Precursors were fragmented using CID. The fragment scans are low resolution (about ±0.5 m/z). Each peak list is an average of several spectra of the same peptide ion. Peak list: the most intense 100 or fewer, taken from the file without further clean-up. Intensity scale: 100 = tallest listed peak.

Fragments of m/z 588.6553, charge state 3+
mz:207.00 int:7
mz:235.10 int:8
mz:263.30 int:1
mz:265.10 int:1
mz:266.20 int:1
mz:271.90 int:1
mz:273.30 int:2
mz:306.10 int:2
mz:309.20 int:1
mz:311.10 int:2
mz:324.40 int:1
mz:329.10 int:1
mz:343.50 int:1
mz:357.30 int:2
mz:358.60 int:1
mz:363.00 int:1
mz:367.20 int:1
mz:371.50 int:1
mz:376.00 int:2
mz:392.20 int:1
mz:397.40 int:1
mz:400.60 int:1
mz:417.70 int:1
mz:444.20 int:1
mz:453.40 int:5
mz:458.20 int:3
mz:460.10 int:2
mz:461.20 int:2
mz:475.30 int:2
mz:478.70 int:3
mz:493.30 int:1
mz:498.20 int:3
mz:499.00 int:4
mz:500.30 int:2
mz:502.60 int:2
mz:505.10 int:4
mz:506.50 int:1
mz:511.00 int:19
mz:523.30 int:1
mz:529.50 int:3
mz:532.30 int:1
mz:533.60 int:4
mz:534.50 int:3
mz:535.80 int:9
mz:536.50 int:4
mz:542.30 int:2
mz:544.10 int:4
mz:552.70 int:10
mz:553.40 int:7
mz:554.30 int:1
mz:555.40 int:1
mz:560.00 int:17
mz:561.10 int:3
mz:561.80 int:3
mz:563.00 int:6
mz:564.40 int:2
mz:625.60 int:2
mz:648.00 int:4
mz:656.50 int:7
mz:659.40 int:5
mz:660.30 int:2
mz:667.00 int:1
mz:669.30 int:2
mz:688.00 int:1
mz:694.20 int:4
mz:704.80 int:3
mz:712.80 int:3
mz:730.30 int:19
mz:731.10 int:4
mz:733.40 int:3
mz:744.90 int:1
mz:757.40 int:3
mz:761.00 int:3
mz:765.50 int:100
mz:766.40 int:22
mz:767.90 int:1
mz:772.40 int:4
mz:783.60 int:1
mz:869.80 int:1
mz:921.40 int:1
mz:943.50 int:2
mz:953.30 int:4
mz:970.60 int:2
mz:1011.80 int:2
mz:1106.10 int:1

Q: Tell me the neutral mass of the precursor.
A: 1762.944 Da; that is (m/z − 1.00728) times 3.

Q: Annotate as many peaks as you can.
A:
659.40 y5
772.40 y6
535.80 y9²⁺
656.50 y11²⁺
730.30 y12²⁺
765.50 y13²⁺
511.00 y13³⁺
235.10 b2
306.10 b3
694.20 b6
207.00 a2
560.00 y14³⁺ or y4
660.30 y5+i

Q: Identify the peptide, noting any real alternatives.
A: SFAM(+15.99)QLINALVYLHK
Match confidence: 99%
Next best: nothing close

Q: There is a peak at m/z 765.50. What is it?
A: m/z 765.50 is y13²⁺: the last 13 residues (AMQLINALVYLHK), charge 2+.

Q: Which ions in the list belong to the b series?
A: b2, b3 and b6.

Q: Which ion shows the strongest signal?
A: m/z 765.50 is labelled y13²⁺, which refers to the last 13 residues (AMQLINALVYLHK), charge 2+.

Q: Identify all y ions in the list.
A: y5, y6, y9, y11, y12 and y13.